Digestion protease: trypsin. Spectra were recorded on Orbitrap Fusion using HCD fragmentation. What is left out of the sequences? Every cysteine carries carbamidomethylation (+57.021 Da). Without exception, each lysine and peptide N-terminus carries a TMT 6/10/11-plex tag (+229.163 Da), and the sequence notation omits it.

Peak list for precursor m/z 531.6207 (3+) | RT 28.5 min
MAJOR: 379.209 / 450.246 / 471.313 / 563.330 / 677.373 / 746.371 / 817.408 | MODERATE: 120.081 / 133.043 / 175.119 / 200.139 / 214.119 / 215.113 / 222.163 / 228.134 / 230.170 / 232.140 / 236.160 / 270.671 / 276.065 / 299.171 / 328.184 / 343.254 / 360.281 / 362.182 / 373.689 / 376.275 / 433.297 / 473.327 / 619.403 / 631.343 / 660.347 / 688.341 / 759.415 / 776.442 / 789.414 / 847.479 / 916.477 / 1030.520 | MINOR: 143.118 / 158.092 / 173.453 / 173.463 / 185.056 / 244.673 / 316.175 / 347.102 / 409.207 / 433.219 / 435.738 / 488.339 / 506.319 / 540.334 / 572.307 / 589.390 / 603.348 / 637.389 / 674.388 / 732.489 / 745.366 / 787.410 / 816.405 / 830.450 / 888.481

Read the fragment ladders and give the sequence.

The precursor sits at m/z 531.6207 with charge 3+, so the neutral mass is 1591.840 Da.

y-ion series, C-terminus onward, starting at 19.018 (water plus a proton):
y1 175.119: +156.101 = R
y2 232.140: +57.021 = G
y3 379.209: +147.069 = F
y4 450.246: +71.037 = A
y5 563.330: +113.084 = L/I
y6 677.373: +114.043 = N
y7 776.442: +99.069 = V
y8 847.479: +71.037 = A
From: last y ion; to: whole peptide (MH+); difference: 745.37 = an unread stretch

b series from the N-terminal end, starting value H+ (1.007):
b1 343.254: +342.247 = L/I with the terminal +229.16
b2 471.313: +128.059 = Q
b3 631.343: +160.030 = C(+57.02)
b4 746.371: +115.028 = D
b5 817.408: +71.037 = A
b6 916.477: +99.069 = V
b7 1030.520: +114.043 = N

The peptide that matches is LQCDAVNLAFGR, with a calculated mass of 1591.834 Da. The masses do not tell L from I, so that choice is not read from the ladders.

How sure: secure, 99%
Assigned peaks: 175.119 y1 +R | 232.140 y2 +G | 379.209 y3 +F | 450.246 y4 +A | 563.330 y5 +L | 677.373 y6 +N | 776.442 y7 +V | 847.479 y8 +A | 343.254 b1 +L | 471.313 b2 +Q | 631.343 b3 +C | 746.371 b4 +D | 817.408 b5 +A | 916.477 b6 +V | 1030.520 b7 +N | 158.092 y1-NH3 | 215.113 y2-NH3 | 362.182 y3-NH3 | 433.219 y4-NH3 | 660.347 y6-NH3 | 759.415 y7-NH3 | 830.450 y8-NH3 | 603.348 a3 | 789.414 a5 | 888.481 a6 | 200.139 int NL-CO | 214.119 int VN | 228.134 int NL | 276.065 int CD | 299.171 int NLA | 347.102 int CDA | 120.081 F immonium | 133.043 C(cam) immonium | 230.170 whole tag